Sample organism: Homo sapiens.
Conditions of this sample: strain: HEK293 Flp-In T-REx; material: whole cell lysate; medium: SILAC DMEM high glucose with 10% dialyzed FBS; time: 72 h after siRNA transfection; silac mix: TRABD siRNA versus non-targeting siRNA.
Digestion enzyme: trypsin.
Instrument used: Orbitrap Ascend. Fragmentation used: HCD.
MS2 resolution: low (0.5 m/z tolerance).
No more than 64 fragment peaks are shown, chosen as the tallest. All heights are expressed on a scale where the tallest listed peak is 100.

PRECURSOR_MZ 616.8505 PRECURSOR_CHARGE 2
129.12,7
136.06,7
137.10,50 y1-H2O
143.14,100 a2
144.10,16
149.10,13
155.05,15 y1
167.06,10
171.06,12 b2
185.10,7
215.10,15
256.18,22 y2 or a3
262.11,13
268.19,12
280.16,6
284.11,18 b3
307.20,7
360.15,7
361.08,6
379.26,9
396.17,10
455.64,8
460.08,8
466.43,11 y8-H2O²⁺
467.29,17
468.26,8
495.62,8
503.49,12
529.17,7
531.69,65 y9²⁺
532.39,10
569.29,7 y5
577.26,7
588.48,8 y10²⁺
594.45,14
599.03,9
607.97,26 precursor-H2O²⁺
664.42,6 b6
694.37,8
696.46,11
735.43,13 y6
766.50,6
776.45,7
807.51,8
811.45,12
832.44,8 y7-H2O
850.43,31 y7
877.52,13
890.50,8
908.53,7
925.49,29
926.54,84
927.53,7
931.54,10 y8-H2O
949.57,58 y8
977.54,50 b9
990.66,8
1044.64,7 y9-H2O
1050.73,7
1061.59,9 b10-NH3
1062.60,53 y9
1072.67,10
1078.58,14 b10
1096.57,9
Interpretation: GLLVDR[Label:13C(6)15N(4)]PSETK[Label:13C(6)15N(2)], 0.99
Mods: a heavy SILAC label on R6 and a heavy SILAC label on K11
Chemical formula: C40[13C]12H91N9[15N]6O18
Monoisotopic mass: 1231.6891 Da
Explained intensity: 55%
Bond coverage: 8 of 10
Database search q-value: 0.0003
Neutral mass: 1231.686 Da
Stretches of unproven order: P7-E9